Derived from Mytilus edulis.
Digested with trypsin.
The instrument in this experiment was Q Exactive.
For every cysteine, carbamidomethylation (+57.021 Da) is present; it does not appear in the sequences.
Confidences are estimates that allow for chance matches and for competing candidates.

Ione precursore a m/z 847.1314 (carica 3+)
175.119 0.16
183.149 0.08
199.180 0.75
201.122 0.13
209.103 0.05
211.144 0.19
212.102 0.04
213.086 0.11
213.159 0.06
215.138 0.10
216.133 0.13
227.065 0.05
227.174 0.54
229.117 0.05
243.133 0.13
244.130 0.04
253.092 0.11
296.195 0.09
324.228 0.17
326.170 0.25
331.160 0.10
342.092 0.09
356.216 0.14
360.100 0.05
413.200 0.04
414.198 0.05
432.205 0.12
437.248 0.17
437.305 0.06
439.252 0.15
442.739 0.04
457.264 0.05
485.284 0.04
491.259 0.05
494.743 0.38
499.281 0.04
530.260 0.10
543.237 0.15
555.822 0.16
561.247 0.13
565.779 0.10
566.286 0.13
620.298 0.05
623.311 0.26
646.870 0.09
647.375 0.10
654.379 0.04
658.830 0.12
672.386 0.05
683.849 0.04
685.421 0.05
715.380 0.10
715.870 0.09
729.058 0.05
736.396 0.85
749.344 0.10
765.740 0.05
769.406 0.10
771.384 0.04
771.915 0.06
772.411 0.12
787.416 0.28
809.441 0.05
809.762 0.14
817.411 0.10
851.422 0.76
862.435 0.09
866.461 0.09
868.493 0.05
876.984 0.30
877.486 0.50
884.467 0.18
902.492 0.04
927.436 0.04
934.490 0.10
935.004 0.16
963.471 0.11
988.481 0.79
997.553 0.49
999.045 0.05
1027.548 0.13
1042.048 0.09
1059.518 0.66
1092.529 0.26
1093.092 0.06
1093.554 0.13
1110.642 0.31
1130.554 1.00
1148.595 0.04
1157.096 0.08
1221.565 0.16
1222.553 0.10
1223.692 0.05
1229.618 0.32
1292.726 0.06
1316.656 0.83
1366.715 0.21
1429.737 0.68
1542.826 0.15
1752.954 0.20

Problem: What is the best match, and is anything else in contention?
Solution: LLETSKDPLILSVAAHDLGEYVR
Estimated confidence: firm, 99%

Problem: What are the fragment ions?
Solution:
175.12,y1 +R
437.25,y3 +YV
566.29,y4 +E
623.31,y5 +G
736.40,y6 +L
851.42,y7 +D
988.48,y8 +H
494.74,y8²⁺
1059.52,y9 +A
530.26,y9²⁺
1130.55,y10 +A
565.78,y10²⁺
1229.62,y11 +V
1316.66,y12 +S
658.83,y12²⁺
1429.74,y13 +L
715.38,y13²⁺
1542.83,y14 +I
771.92,y14²⁺
1752.95,y16 +PL
876.98,y16²⁺
934.49,y17²⁺ +D
1042.05,y19²⁺ +SK
1157.10,y21²⁺ +ET
227.17,b2 +LL
356.22,b3 +E
457.26,b4 +T
672.39,b6 +SK
787.42,b7 +D
884.47,b8 +P
442.74,b8²⁺
997.55,b9 +L
499.28,b9²⁺
1110.64,b10 +I
555.82,b10²⁺
902.49,b17²⁺
1148.60,y21-NH3²⁺
439.25,b4-H2O
654.38,b6-H2O
769.41,b7-H2O
866.46,b8-H2O
1292.73,b12-H2O
646.87,b12-H2O²⁺
199.18,a2
183.15,internal-PL-CO
201.12,internal-LS
209.10,internal-AH
211.14,internal-PL
213.09,internal-DP
215.14,internal-LE-CO
216.13,internal-SK
229.12,internal-DL
243.13,internal-LE
244.13,internal-KD
253.09,internal-HD
324.23,internal-PLI
326.17,internal-DPL
331.16,internal-SKD
432.21,internal-TSKD
647.38,b12-H2O²⁺+i
877.49,y16²⁺+i

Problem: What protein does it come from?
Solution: V-type proton ATPase subunit H (MEDL_20398, A0A8S3RBV9), residues 373 to 395.

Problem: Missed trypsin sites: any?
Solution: 1, on the C-terminal side of K6.

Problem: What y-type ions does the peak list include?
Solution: y1, y3, y4, y5, y6, y7, y8, y9, y10, y11, y12, y13, y14, y16, y17, y19 and y21.

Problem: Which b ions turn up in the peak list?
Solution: b2, b3, b4, b6, b7, b8, b9, b10 and b17.